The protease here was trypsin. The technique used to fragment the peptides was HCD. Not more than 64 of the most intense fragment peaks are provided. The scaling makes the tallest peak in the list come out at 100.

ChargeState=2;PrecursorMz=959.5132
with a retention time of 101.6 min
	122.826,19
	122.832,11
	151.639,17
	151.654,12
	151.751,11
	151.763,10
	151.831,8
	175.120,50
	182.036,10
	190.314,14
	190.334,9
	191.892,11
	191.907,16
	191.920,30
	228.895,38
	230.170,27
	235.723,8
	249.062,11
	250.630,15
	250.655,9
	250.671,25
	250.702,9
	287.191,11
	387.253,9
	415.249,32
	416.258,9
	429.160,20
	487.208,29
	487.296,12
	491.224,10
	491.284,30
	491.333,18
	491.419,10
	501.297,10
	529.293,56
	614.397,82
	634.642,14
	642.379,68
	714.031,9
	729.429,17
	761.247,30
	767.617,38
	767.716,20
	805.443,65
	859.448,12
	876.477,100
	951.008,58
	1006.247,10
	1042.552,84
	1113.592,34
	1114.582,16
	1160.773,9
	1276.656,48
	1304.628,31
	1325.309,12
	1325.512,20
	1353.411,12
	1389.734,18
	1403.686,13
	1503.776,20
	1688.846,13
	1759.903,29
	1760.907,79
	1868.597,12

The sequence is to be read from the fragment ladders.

A precursor at m/z 959.5132 with charge 2+ means a neutral mass of 1917.012 Da.

Stepping through the y ions from the C-terminus, beginning from water plus a proton (19.018):
y1 175.120: +156.102 = R
y3 416.258: +241.138 = tentatively L/I + Q, order unknown
y5 614.397: +198.139 = a mass that would fit V + V
y6 729.429: +115.032 = D
y? 1042.552: +313.123 = a gap, not read here
y? 1113.592: +71.040 = A
y? 1276.656: +163.064 = Y
y? 1389.734: +113.078 = L/I
y? 1503.776: +114.042 = N
Subtract the last y ion from the whole peptide (MH+): 414.24 = tentatively A + N, or G + Q, after taking off the terminal +229.16, order unknown

Reading the b ions from the N-terminus, with a proton (1.007) as the start:
b1 287.191: +286.184 = G with the terminal +229.16
b2 415.249: +128.058 = Q
b3 529.293: +114.044 = N
b4 642.379: +113.086 = L/I
b5 805.443: +163.064 = Y
b6 876.477: +71.034 = A
b? 1304.628: +428.151 = a gap, not read here
b? 1403.686: +99.058 = V

The complement of y 416.258 lies 99.08 from b 1403.686: V

Together the steps give [TMT6plex]-GQNLYA[313.123 Da]DVV[241.138 Da]R, with each open stretch written as its mass. Any L could be I.

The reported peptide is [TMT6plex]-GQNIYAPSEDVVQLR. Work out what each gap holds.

The gap of 313.123 is PSE, calculated 313.127.
The gap of 241.138 is QL, calculated 241.143.
The whole peptide comes to 1917.016 Da, against 1917.012 measured.

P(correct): 99%
Interpreted peaks: b6 = 876.477 | y9 = 1042.552 | y5 = 614.397 | b4 = 642.379 | b5 = 805.443 | precursor-17^2 = 951.008 | b3 = 529.293 | y1 = 175.120 | y11 = 1276.656 | y10 = 1113.592 | b2 = 415.249 | b10 = 1304.628 | tag ion = 230.170 | y13 = 1503.776 | internal PSED = 429.160 | y12 = 1389.734 | y6 = 729.429 | b11 = 1403.686 | b6-17 = 859.448 | b1 = 287.191 | a3 = 501.297 | y3 = 416.258 | a2 = 387.253